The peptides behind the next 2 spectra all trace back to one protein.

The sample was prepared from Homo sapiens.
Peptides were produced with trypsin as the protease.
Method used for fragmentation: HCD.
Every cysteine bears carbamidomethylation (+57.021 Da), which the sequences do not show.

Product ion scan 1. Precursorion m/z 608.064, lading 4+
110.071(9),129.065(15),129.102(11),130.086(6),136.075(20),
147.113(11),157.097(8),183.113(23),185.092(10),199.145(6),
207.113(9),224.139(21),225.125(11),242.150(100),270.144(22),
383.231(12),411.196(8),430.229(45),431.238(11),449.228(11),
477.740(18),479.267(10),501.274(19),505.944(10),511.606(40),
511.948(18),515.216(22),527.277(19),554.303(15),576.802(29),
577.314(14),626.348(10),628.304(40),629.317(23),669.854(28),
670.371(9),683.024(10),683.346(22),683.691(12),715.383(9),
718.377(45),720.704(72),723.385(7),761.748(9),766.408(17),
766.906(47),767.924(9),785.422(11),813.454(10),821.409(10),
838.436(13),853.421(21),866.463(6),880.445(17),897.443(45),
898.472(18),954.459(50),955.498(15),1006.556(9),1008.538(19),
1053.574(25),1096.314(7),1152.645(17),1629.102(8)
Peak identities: 242.150 -> a2 | 720.704 -> y20(3+) | 954.459 -> y9 | 766.906 -> y15(2+) | 718.377 -> y14(2+) | 430.229 -> y4 | 897.443 -> b7 | 511.606 -> y15(3+) | 576.802 -> y11(2+) | 669.854 -> y13(2+) | 629.317 -> y6 | 270.144 -> b2 | 515.216 -> internal-DRQD | 853.421 -> y8 | 501.274 -> y5 | 527.277 -> y10(2+) | 477.740 -> y9(2+) | 129.065 -> a1 | 383.231 -> b3 | 147.113 -> y1 | 449.228 -> b7(2+) | 129.102 -> y1-18 | 185.092 -> internal-PS | 683.024 -> y19(3+) | 626.348 -> y12(2+) | 110.071 -> immonium H | 157.097 -> internal-PS-28 | 130.086 -> y1-17 | 199.145 -> internal-VV
Rank 1: [Acetyl]-NILDRQDPPSVVVTSHQAPGEK
Estimated confidence: 0.99

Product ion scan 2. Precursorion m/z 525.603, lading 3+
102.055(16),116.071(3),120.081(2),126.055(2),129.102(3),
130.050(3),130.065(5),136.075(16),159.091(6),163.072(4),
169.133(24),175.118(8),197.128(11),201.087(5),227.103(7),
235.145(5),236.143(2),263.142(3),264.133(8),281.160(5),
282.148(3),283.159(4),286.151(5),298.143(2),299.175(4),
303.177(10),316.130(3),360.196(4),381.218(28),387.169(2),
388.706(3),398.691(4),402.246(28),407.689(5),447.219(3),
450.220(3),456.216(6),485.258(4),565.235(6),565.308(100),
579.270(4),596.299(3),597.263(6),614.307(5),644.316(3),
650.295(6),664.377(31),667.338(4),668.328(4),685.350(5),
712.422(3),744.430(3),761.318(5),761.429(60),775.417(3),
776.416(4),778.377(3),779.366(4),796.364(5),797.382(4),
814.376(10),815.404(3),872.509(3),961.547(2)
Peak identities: 565.308 -> y4 | 761.429 -> y6 | 664.377 -> y5 | 402.246 -> y3 | 381.218 -> y6(2+) | 169.133 -> internal-PV-28 | 136.075 -> immonium Y | 102.055 -> immonium E | 197.128 -> internal-PV | 303.177 -> y2 | 814.376 -> b6 | 175.118 -> y1 | 227.103 -> internal-EP | 159.091 -> immonium W | 456.216 -> b7(2+) | 597.263 -> b4-17 | 286.151 -> y2-17 | 201.087 -> internal-EA | 407.689 -> b6(2+) | 281.160 -> b2-18 | 796.364 -> b6-18 | 283.159 -> y4(2+) | 282.148 -> b2-17 | 316.130 -> internal-WE | 387.169 -> internal-WEA
Rank 1: [Acetyl]-QKWEAEPVYVQR
Estimated confidence: 0.99

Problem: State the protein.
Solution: Zinc-alpha-2-glycoprotein (AZGP1, P25311).

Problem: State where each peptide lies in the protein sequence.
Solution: QKWEAEPVYVQR (166-177), NILDRQDPPSVVVTSHQAPGEK (199-220).

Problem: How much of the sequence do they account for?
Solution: 34 of its 298 residues (11%).